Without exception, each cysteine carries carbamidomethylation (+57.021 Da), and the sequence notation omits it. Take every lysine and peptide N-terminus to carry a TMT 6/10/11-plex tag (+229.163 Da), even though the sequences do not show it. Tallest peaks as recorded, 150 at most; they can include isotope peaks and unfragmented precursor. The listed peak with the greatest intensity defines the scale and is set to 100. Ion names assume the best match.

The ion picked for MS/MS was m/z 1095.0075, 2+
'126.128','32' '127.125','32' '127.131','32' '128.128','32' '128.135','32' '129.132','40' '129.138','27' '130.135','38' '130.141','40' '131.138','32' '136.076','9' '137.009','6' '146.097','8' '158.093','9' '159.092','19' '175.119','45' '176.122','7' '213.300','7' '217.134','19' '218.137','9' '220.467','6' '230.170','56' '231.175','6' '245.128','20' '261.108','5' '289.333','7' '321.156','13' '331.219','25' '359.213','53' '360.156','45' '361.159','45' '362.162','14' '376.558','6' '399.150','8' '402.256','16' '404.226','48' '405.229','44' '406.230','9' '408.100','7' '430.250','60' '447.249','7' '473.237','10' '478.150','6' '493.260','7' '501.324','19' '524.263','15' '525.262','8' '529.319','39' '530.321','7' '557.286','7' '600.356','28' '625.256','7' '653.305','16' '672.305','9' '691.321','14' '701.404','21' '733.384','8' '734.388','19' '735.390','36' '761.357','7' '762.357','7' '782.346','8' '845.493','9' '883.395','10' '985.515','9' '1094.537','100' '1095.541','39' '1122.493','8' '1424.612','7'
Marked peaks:
m/z 175.119: y1
m/z 524.263: y3
m/z 653.305: y4
m/z 782.346: y5
m/z 883.395: y6
m/z 359.213: b1
m/z 430.250: b2
m/z 529.319: b3
m/z 600.356: b4
m/z 701.404: b5
m/z 158.093: y1-NH3
m/z 321.156: y2-NH3
m/z 1122.493: y8-H2O
m/z 1424.612: y11-CH4SO
m/z 985.515: b8-CH4SO
m/z 331.219: a1
m/z 402.256: a2
m/z 501.324: a3
m/z 136.076: Imm-Y
m/z 159.092: Imm-W
m/z 230.170: cleaved tag
m/z 126.128: reporter
m/z 127.125: reporter
m/z 127.131: reporter
m/z 128.128: reporter
m/z 128.135: reporter
m/z 129.132: reporter
m/z 129.138: reporter
m/z 130.135: reporter
m/z 130.141: reporter
m/z 131.138: reporter
m/z 176.122: y1 13C
m/z 231.175: cleaved tag 13C
m/z 525.262: y3 13C
m/z 530.321: b3 13C
Peptide call: EAVATSNM[+15.9949]QETEEWYR
Confidence: 99%
Not ruled out: nothing close
Molecular formula: C90[13C]4H142N23[15N]O34S; Monoisotopic mass: 2187.9946 Da; Precursor error: +2.7 ppm; Share of listed intensity explained: 59%; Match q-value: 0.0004; From protein: Glial fibrillary acidic protein (Gfap, P03995); Observed mass: 2188.000 Da; Order not fixed by the main ion series: S6-E10, W14-Y15

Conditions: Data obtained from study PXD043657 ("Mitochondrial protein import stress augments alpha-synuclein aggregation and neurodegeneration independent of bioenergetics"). Species sampled: Mus musculus. The sample: material: spinal cord, Triton X-100 insoluble fraction; extract: 0.5% Triton X-100 insoluble fraction. Proteins were subjected to digestion with trypsin. What were the spectra measured on? Orbitrap Fusion Lumos.